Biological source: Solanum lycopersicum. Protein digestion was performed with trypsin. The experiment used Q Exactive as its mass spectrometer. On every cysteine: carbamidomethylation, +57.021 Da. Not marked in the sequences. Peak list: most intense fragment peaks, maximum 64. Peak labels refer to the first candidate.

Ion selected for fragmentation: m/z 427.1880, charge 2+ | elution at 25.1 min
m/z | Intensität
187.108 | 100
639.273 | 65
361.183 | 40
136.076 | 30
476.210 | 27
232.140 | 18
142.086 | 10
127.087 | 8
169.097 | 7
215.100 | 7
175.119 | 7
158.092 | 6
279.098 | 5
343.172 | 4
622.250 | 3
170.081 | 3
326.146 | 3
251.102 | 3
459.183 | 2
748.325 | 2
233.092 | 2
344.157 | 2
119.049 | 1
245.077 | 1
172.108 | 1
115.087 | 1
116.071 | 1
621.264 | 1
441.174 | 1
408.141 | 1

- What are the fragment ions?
  136.076: immonium Y, 158.092: y1-NH3+, 175.119: y1+, 187.108: a2+, 215.100: b2+, 232.140: y2+, 245.077: internal-DE, 251.102: internal-YD-CO, 279.098: internal-YD, 343.172: y3-H2O+, 344.157: y3-NH3+, 361.183: y3+, 408.141: internal-YDE, 459.183: y4-NH3+, 476.210: y4+, 621.264: y5-H2O+, 622.250: y5-NH3+, 639.273: y5+

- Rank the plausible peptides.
  DVYDEGR
Probability: 0.99

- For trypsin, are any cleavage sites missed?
  Missed sites: 0.

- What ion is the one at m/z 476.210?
  For m/z 476.210, the assignment is y4+: the last 4 residues (DEGR), charge 1+.